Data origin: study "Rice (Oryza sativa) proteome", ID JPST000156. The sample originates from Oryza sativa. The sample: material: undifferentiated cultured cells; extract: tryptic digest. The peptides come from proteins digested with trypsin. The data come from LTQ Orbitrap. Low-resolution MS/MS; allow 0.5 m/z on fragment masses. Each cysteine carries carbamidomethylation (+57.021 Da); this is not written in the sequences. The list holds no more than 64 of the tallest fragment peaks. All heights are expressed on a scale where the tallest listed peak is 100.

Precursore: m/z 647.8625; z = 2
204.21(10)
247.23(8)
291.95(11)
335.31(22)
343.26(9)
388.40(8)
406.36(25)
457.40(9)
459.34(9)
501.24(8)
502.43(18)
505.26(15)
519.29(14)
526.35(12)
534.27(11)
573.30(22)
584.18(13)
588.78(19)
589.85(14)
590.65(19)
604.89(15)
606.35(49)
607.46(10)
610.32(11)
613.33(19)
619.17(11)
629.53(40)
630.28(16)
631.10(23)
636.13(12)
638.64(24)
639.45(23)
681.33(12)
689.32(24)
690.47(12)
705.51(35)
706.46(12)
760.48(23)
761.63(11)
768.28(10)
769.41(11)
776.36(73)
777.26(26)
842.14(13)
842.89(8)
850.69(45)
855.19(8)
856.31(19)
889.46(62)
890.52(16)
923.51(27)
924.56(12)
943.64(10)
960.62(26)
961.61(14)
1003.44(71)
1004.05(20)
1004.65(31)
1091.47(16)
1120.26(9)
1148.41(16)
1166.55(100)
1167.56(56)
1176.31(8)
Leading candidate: KYNLAVTVAMGK
ID confidence: very high
Alternative assignments: -
PTMs: none | Formula: C58H99N15O16S | Calculated monoisotopic mass: 1293.7115 Da | Explained intensity: 55% | Backbone bonds with an ion: 9 of 11 | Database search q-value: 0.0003 | Precursor neutral mass: 1293.710 Da
Peak labels:
204.21 y2
335.31 y3
406.36 y4 or b3
501.24 b4-H2O
502.43 b4-NH3 or y10 2+
505.26 y5
519.29 b4
573.30 b5-NH3
606.35 y6
607.46 y6 isotope
689.32 b6
690.47 b6 isotope
705.51 y7
706.46 y7 isotope
776.36 y8
777.26 y8 isotope
889.46 y9
890.52 y9 isotope
943.64 b9-NH3
960.62 b9
961.61 b9 isotope
1003.44 y10
1091.47 b10
1166.55 y11
1167.56 y11 isotope